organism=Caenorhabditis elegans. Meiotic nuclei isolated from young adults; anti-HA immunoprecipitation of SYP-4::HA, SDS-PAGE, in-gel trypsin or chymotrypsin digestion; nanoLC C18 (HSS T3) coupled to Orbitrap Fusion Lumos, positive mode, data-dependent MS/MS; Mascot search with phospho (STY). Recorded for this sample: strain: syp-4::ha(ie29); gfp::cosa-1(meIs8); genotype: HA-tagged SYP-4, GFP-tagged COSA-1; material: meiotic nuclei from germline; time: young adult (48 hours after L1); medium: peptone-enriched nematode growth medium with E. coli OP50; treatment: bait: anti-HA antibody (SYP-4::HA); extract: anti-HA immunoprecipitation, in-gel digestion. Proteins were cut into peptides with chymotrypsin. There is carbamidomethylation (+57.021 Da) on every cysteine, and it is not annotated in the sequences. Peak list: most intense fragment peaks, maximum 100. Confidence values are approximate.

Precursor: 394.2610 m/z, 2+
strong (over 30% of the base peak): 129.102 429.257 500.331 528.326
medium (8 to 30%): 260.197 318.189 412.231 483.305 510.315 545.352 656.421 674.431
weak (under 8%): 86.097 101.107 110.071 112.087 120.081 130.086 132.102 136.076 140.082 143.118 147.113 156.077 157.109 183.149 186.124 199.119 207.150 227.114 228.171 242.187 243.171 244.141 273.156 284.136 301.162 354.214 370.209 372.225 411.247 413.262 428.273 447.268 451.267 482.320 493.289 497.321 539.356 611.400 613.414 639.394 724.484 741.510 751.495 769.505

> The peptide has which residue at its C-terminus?
Leucine or isoleucine, L/I.

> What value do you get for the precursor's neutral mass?
The expression (m/z − 1.00728) × 2 evaluates to 786.507 Da.

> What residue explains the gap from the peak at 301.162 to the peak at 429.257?
A residue mass of 128.095, that of lysine (K), matches the observed gap of 128.095.

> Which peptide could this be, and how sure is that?
RSGKVKL (99%)

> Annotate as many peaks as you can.
y1 (132.10), y2 (260.20), b2 (244.14), b3 (301.16), b4 (429.26), b5 (528.33), b6 (656.42), y2-H2O (242.19), y2-NH3 (243.17), b2-NH3 (227.11), b3-NH3 (284.14), b4-H2O (411.25), b4-NH3 (412.23), b5-H2O (510.32), b6-NH3 (639.39), a5 (500.33), int SGK (273.16), int SGKV (372.23), Imm-L/I (86.10), Imm-K (101.11), Imm-R-NH3 (112.09)

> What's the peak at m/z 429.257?
The annotation at m/z 429.257 is b4, which stands for the first 4 residues (RSGK), charge 1+.

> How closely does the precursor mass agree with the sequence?
Compared with the calculated m/z (394.2611), the error amounts to -0.2 ppm.

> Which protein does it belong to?
Probable voltage-dependent anion-selective channel (vdac-1, Q21752), residues 111 to 117.